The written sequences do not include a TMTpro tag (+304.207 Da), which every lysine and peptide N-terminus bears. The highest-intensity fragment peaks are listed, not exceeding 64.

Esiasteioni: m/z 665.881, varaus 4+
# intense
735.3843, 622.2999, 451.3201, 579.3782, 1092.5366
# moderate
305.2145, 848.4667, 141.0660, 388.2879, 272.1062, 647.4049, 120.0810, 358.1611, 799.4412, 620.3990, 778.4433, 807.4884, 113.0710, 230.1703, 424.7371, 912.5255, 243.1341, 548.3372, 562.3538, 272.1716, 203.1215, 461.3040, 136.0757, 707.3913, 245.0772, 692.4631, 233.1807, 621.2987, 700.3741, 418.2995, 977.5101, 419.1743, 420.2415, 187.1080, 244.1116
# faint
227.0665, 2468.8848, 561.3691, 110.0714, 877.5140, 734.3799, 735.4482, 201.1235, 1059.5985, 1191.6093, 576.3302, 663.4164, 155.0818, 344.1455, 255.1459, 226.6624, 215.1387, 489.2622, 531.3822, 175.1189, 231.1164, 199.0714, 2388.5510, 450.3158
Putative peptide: DSDIIEDVMVKDLQK (very high)
Formula: C98[13C]21H201N21[15N]6O37S | Calculated monoisotopic mass: 2659.4924 Da | Explained intensity: 68% | Cleavages seen: 12 of 14 | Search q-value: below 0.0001 | Precursor neutral mass: 2659.495 Da | Residues the ladder does not order: S2-D3, M9-V10
Annotated peaks: 203.1215 (int(VM-28)) | 215.1387 (int(IE-28)) | 227.0665 (int(ED-18)) | 231.1164 (int(VM)) | 243.1341 (int(IE)) | 245.0772 (int(ED)) | 305.2145 (whole tag) | 344.1455 (int(EDV)) | 358.1611 (int(IED)) | 420.2415 (b1) | 451.3201 (y1) | 489.2622 (b2-18) | 548.3372 (int(KD)) | 561.3691 (y2-18) | 562.3538 (y2-17) | 579.3782 (y2) | 620.3990 (y5^2) | 622.2999 (b3) | 647.4049 (int(VKD)) | 663.4164 (int(MVK)) | 692.4631 (y3) | 707.3913 (a4) | 735.3843 (b4) | 735.4482 (y7^2) | 778.4433 (int(MVKD)) | 807.4884 (y4) | 848.4667 (b5) | 977.5101 (b6) | 1092.5366 (b7) | 1191.6093 (b8)

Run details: The sample is from Homo sapiens. Conditions of this sample: strain: LNCaP; material: nuclear lysate. Proteolysis was carried out with trypsin. Setup: Orbitrap Exploris 480, HCD.